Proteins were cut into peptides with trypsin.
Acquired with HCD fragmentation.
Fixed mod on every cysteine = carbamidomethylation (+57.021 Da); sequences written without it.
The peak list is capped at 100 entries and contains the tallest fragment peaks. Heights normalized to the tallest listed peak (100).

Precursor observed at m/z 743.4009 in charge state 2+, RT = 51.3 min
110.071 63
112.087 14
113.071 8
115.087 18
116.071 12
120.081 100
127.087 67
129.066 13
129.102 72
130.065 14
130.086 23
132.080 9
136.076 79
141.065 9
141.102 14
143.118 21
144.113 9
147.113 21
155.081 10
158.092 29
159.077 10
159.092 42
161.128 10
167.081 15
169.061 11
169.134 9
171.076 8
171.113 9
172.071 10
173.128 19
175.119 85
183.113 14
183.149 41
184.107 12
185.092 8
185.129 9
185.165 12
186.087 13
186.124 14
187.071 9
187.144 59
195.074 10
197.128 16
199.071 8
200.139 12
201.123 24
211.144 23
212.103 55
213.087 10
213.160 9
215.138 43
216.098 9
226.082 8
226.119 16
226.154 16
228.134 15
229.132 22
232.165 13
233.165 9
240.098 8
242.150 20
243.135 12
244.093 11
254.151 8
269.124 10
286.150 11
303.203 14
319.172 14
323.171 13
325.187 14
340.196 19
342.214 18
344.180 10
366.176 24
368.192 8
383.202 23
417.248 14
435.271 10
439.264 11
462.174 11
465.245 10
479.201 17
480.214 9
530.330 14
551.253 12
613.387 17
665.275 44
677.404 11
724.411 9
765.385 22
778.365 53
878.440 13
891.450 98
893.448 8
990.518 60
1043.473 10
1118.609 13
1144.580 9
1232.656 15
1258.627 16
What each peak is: no assignments
Sequence: no reliable match
Observed mass: 1484.787 Da